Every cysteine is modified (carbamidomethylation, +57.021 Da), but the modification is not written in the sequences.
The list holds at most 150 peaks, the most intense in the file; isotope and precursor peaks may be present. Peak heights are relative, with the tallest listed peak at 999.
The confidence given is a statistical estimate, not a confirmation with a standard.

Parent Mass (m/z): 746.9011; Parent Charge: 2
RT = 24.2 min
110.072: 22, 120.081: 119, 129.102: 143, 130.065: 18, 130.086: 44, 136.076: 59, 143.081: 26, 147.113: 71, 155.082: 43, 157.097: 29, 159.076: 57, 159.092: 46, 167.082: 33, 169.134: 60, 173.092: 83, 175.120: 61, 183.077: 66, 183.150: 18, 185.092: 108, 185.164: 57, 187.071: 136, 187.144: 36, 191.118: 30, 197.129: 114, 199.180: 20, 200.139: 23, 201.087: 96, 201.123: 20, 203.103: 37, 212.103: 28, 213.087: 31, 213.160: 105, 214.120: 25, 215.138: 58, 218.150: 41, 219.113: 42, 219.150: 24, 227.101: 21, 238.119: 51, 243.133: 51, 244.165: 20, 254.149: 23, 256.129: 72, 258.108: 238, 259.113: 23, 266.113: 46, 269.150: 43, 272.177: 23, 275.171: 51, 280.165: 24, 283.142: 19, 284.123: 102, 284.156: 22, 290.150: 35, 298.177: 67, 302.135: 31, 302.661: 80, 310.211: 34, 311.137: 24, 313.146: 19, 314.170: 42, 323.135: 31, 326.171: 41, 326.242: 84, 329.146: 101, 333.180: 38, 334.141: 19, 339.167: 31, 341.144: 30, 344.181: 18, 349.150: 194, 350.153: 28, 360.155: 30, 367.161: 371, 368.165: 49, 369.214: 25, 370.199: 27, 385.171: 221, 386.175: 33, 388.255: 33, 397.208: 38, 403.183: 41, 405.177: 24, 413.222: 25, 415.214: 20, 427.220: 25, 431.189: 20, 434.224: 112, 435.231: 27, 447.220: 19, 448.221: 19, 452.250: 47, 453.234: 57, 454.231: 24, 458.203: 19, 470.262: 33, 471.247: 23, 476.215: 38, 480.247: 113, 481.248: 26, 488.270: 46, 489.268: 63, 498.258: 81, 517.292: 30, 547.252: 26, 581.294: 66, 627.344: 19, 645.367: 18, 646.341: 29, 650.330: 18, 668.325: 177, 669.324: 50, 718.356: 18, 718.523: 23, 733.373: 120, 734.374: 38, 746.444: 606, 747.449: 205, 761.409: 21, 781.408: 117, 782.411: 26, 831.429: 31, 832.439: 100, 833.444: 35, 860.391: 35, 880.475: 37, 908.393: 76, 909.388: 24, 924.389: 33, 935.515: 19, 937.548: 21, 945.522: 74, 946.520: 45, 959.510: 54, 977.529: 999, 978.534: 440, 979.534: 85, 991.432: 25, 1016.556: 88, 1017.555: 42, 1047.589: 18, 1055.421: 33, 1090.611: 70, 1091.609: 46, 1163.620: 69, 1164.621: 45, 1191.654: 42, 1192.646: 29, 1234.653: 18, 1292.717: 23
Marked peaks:
- 147.113: y1 +K
- 333.180: y3 +GE
- 434.224: y4 +T
- 581.294: y5 +F
- 668.325: y6 +S
- 781.408: y7 +I
- 880.475: y8 +V
- 977.529: y9 +P
- 489.268: y9^2+
- 1090.611: y10 +L
- 1191.654: y11 +T
- 1292.717: y12 +T
- 201.087: b2 +EA
- 302.135: b3 +T
- 403.183: b4 +T
- 129.102: y1-18
- 130.086: y1-17
- 959.510: y9-18
- 183.077: b2-18
- 284.123: b3-18
- 385.171: b4-18
- 498.258: b5-18
- 173.092: a2
- 310.211: internal LPV
- 120.081: imm. F
- 386.175: b4-18 isotope
- 435.231: y4 isotope
- 669.324: y6 isotope
- 782.411: y7 isotope
- 978.534: y9 isotope
- 979.534: y9 2nd isotope
- 1091.609: y10 isotope
Ranked matches:
#1 EATTLPVISFTGEK, 99%
Modified residues: none
Formula: C67H109N15O23
Calculated monoisotopic mass: 1491.7821 Da
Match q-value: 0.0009
Organism: Brachypodium distachyon
Termini: one end was not made by the enzyme
Residues whose order the peaks leave open: E1-A2, G12-E13

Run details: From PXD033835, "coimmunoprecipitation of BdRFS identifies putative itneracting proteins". Species sampled: Brachypodium distachyon. Experimental condition: material: leaf; health: healthy; extract: co-immunoprecipitation eluate, in-gel trypsin digest. For digestion, trypsin was used. The instrument was Q Exactive HF, and the fragmentation method was HCD.